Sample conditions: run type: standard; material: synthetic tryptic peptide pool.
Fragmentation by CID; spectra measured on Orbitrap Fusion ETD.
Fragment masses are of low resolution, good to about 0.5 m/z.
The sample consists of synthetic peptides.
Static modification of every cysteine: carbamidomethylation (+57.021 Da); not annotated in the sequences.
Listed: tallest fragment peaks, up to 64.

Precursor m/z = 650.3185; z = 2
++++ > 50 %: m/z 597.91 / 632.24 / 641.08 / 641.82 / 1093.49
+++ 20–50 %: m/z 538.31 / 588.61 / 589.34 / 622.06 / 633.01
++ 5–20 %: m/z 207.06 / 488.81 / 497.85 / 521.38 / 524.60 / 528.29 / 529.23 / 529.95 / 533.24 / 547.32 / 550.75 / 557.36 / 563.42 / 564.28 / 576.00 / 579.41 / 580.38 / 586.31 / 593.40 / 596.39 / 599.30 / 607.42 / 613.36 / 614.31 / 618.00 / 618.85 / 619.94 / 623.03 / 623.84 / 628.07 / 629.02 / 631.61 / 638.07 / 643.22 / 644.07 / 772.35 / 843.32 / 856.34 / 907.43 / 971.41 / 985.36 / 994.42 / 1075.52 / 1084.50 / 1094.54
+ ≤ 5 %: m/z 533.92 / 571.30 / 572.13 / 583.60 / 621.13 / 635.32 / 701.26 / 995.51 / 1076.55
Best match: NTLQAAHGNSVTS
Confidence in the match: confident, 99%
Monoisotopic mass: 1298.6215 Da
Error: +0.7 ppm
Backbone bonds with an ion: 11 of 12
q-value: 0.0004
Measured neutral mass: 1298.622 Da
Order not fixed by the main ion series: G8-N9
What each peak is:
y_2+: 207.06
b_5+: 528.29
b_11++ or y_6-NH3+: 547.32
y_6+: 564.28
a_6+: 571.30
y_12++: 593.40
b_12++: 597.91
b_6+: 599.30
parent-H2O++: 641.08
y_7+: 701.26
y_8+: 772.35
y_9+: 843.32
b_9+: 907.43
y_10+: 971.41
b_10+: 994.42
b_10+ isotope: 995.51
b_11-H2O+: 1075.52
y_11+: 1084.50
b_11+: 1093.49
b_11+ isotope: 1094.54